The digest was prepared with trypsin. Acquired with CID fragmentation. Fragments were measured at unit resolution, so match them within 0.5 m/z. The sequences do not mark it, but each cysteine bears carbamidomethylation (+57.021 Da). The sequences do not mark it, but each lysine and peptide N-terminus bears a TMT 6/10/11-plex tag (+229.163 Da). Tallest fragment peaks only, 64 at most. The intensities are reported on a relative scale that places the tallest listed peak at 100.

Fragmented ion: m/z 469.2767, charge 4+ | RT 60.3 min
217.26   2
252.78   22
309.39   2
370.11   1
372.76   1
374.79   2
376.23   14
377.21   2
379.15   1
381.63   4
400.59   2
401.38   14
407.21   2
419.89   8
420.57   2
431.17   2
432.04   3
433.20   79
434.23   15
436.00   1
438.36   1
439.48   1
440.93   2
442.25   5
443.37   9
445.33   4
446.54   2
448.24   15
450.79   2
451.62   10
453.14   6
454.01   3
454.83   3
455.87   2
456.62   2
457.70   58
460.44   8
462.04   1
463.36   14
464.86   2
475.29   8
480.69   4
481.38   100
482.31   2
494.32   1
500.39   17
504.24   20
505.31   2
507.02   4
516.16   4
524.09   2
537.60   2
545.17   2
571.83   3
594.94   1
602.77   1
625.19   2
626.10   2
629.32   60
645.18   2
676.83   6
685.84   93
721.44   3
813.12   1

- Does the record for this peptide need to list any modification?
  Negative.

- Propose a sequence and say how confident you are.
  DVKPDEDLAGK [very strong]

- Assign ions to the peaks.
  y(1)+ = 376.23, y(2)+ = 433.20, y(3)+ = 504.24, y(3)++ = 252.78, y(4)++ = 309.39, b(3)++ = 401.38, b(6)++ = 571.83, b(7)++ = 629.32, b(8)++ = 685.84, b(9)++ = 721.44, prec-H2O++++ = 464.86, y(1)+ iso1 = 377.21, y(2)+ iso1 = 434.23, y(3)+ iso1 = 505.31

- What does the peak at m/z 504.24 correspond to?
  The ion y(3)+ accounts for m/z 504.24: the last 3 residues (AGK), charge 1+.

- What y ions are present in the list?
  y1, y2, y3 and y4.